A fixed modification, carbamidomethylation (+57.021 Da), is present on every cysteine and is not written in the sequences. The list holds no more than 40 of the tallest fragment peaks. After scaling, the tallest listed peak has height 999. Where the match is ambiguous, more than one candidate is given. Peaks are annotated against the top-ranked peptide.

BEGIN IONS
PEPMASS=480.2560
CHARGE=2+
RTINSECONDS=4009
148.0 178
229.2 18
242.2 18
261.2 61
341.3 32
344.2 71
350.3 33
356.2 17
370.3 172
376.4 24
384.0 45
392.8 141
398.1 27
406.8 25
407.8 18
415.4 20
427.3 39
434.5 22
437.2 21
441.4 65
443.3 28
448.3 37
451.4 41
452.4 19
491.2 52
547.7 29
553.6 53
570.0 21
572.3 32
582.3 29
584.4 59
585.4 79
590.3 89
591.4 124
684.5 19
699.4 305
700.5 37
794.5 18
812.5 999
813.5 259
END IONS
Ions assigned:
mz,ion
148.0,y1
229.2,a3
261.2,y2
370.3,b4
441.4,a5
451.4,b5-H2O
491.2,y4
572.3,y5-H2O
584.4,b6
590.3,y5
699.4,b7
700.5,b7 M+1
794.5,b8-H2O
812.5,b8
813.5,b8 M+1
Sequence: KAGLVDDLE (confidence 99%)
Precursor error: +0.3 ppm | Cleavages seen: 5 of 8 | Protein match: Arginase (aru1, Q10066) | Position in protein: 49-57 | Observed mass: 958.497 Da

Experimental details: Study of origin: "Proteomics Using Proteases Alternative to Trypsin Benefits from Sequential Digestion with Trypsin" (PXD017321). Biological source: Schizosaccharomyces pombe OY26. Spectra were recorded on LTQ Orbitrap Elite using CID fragmentation. The fragment scans are low resolution (about ±0.5 m/z).